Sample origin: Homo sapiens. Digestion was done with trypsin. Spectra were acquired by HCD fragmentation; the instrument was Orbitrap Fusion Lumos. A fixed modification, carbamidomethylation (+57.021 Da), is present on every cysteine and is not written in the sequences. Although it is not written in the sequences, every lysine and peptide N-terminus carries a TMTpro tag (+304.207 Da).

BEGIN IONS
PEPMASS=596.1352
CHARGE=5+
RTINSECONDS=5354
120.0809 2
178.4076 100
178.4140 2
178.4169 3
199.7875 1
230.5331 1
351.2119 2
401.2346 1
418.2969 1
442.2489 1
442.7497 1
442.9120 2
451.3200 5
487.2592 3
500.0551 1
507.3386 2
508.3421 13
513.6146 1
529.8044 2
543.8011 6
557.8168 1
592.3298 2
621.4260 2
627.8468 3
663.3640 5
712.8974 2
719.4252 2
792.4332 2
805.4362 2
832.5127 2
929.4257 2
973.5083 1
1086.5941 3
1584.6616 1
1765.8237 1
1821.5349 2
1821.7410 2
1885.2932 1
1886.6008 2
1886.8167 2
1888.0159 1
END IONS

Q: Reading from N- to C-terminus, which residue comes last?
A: Lysine (K).

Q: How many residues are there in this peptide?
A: 23 amino acid residues.

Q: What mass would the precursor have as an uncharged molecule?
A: Computed: 2975.640 Da. Method: (m/z − 1.00728) × 5.

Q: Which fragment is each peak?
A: 451.32 [y1 +K] | 508.34 [y2 +G] | 621.43 [y3 +L] | 401.23 [b4 2+] | 973.51 [b6 +GD] | 487.26 [b6 2+] | 1086.59 [b7 +I] | 543.80 [b7 2+] | 592.33 [b8 2+ +P] | 627.85 [b9 2+ +A] | 663.36 [b10 2+ +A] | 712.90 [b11 2+ +V] | 805.44 [b13 2+ +NA] | 120.08 [immonium F]

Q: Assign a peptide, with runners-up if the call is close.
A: HLVM[Oxidation]GDIPAAVNAFQEAASLLGK - very strong

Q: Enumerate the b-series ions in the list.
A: b4, b6, b7, b8, b9, b10, b11 and b13.